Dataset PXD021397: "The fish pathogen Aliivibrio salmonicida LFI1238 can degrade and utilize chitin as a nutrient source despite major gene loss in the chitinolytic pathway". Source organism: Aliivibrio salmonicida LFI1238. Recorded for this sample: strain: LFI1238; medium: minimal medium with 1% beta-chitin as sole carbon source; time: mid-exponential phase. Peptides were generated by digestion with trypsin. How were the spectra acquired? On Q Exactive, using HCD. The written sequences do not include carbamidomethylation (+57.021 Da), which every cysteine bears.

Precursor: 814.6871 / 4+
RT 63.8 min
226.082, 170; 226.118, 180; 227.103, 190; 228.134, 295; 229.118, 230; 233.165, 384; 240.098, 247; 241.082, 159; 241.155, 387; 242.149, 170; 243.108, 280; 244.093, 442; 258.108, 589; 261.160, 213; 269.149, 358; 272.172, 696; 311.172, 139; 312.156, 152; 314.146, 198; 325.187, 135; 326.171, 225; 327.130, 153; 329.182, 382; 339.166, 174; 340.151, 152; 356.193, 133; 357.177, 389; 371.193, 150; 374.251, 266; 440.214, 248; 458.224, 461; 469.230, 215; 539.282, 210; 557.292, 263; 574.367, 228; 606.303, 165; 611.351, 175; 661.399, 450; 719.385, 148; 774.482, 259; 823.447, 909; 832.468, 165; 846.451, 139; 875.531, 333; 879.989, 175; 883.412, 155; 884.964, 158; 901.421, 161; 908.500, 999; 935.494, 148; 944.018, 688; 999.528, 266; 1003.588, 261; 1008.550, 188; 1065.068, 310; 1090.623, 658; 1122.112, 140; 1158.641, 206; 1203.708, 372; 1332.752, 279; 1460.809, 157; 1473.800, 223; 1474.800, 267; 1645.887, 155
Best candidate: SLQEVEQSLLNQAGIGQQELSQTLSSIAKR (0.99)
Chemical formula: C137H235N41O50; Monoisotopic mass: 3254.7106 Da; Precursor mass error: +2.7 ppm; Cleavages seen: 19 of 29; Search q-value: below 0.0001; Protein: Protein TldD (tldD, B6EM94); Location: 2-31; Species: Aliivibrio salmonicida; Measured neutral mass: 3254.719 Da
Assigned peaks: y3 (374.251) | y5 (574.367) | y6 (661.399) | y7 (774.482) | y8 (875.531) | y9 (1003.588) | y10 (1090.623) | y11 (1203.708) | y12 (1332.752) | y13 (1460.809) | y15 (1645.887) | y15++ (823.447) | y16++ (879.989) | y17++ (908.500) | y18++ (944.018) | y20++ (1065.068) | b3 (329.182) | b4 (458.224) | b5 (557.292) | b8 (901.421) | y19-NH3++ (999.528) | b3-H2O (311.172) | b3-NH3 (312.156) | b4-H2O (440.214) | b5-H2O (539.282) | b8-H2O (883.412) | internal LN (228.134) | internal EV (229.118) | internal QE-H2O (240.098) | internal LQ (242.149) | internal NQ (243.108) | internal QE (258.108) | internal NQA (314.146) | internal QEV-H2O (339.166) | internal LNQ (356.193) | internal QEV (357.177) | internal LQE (371.193)